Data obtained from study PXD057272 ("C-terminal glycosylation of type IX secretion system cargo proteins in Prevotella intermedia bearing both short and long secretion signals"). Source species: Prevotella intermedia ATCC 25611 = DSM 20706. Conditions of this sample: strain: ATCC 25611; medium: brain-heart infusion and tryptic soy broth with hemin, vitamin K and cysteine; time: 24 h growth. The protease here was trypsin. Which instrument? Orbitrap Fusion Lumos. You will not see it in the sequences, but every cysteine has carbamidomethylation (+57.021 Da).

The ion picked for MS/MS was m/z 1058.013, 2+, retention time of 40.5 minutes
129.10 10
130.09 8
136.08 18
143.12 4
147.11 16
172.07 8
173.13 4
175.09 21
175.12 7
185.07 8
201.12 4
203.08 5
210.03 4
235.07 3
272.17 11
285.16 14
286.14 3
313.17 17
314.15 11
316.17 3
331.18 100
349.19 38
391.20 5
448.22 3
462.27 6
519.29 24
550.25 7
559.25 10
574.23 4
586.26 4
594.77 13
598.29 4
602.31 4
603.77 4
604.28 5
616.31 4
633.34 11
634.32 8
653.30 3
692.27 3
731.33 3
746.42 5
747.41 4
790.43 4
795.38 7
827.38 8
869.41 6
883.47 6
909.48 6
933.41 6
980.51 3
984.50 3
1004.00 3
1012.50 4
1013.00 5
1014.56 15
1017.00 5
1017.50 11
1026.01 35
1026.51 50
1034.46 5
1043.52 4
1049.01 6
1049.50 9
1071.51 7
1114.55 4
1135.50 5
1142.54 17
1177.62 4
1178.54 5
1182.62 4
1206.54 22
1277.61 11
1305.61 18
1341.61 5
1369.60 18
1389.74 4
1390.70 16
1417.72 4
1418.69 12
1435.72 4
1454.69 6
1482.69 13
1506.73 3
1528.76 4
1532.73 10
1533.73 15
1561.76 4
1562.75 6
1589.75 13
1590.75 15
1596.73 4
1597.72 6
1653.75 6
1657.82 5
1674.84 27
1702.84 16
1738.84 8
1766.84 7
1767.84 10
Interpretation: M(ox)SDADRLQTTAYLNGIW(ox)K (0.90)
PTMs: oxidation on M1 and oxidation on W17
Calculated monoisotopic mass: 2114.0103 Da
Cleavages seen: 15 of 17
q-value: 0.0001
Neutral mass: 2114.011 Da
Stretches of unproven order: A4-D5, L7-Q8
Peak identities: y1 = 147.11 | y2 = 349.19 | y3 = 462.27 | y4 = 519.29 | y5 = 633.34 | y6 = 746.42 | y7 = 909.48 | y8 = 980.51 | y10 = 1182.62 | y13^2 = 790.43 | y15^2 = 883.47 | y17^2 = 984.50 | b2 = 235.07 | b6 = 692.27 | b8 = 933.41 | b9 = 1034.46 | b10 = 1135.50 | b11 = 1206.54 | b11^2 = 603.77 | b12 = 1369.60 | b13 = 1482.69 | b14 = 1596.73 | b15 = 1653.75 | b15^2 = 827.38 | b16 = 1766.84 | y1-18 = 129.10 | y1-17 = 130.09 | y2-18 = 331.18 | y5-17 = 616.31 | b8-64 = 869.41 | b10-64 = 1071.51 | b10-18^2 = 559.25 | b11-64 = 1142.54 | b11-18^2 = 594.77 | b12-64 = 1305.61 | b13-64 = 1418.69 | b14-64 = 1532.73 | b15-64 = 1589.75 | b16-64 = 1702.84 | a11 = 1178.54 | a12 = 1341.61 | a13 = 1454.69 | a16 = 1738.84 | precursor-64^2 = 1026.01 | precursor-18^2 = 1049.01 | precursor-17^2 = 1049.50 | internal LNG = 285.16 | internal YLN = 391.20 | internal YLNG = 448.22 | imm Y = 136.08 | b11^2 isotope = 604.28 | precursor-64^2 isotope = 1026.51 | b14-64 isotope = 1533.73 | b15-64 isotope = 1590.75 | b14 isotope = 1597.72 | b16 isotope = 1767.84